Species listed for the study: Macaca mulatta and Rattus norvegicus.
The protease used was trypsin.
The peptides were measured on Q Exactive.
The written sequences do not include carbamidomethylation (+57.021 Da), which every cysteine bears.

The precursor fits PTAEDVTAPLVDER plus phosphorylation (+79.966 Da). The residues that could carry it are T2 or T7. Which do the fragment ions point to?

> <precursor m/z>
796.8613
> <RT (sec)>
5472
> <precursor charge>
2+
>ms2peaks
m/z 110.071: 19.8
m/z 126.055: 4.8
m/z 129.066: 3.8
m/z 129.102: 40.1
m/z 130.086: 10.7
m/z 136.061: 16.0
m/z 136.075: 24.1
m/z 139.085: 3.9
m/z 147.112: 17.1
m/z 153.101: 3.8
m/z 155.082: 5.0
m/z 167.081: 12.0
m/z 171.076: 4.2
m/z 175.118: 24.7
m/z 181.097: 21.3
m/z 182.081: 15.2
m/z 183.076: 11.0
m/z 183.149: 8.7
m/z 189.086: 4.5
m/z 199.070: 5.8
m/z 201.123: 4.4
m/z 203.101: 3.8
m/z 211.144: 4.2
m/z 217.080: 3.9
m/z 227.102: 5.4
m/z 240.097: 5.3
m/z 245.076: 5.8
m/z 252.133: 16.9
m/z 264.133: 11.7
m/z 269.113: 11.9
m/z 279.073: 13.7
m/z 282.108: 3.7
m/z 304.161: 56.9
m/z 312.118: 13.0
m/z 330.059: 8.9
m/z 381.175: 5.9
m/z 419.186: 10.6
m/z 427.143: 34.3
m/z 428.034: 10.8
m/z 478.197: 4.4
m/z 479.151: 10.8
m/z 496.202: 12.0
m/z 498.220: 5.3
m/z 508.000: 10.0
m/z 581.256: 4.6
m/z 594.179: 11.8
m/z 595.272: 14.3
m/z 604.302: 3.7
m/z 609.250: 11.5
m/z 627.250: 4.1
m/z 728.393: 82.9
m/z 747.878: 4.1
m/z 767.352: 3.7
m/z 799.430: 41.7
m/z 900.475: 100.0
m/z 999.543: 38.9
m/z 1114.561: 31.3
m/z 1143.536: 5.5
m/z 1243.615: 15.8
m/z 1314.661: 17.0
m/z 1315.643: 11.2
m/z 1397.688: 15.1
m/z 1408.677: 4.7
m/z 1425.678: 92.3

T2 accounts for y8 at 900.475, y9 at 999.543 and y10 at 1114.561, which T7 cannot do. Localized to T2: PT[+79.9663]AEDVTAPLVDER.

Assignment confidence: 99%
Explained peaks: 900.475 -> y8, 728.393 -> y6, 304.161 -> y2, 799.430 -> y7, 999.543 -> y9, 1114.561 -> y10, 175.118 -> y1, 181.097 -> b2-H3PO4, 1314.661 -> y12, 252.133 -> b3-H3PO4, 1243.615 -> y11, 1397.688 -> y13-H3PO4, 595.272 -> b6-H3PO4, 279.073 -> b2, 496.202 -> b5-H3PO4, 594.179 -> b5, 479.151 -> b4, 419.186 -> y3, 183.149 -> int(PL-CO), 381.175 -> b4-H3PO4, 245.076 -> int(ED), 201.123 -> int(VT), 211.144 -> int(PL), 747.878 -> prec-H3PO4++, 217.080 -> int(ED-CO), 767.352 -> b8-H3PO4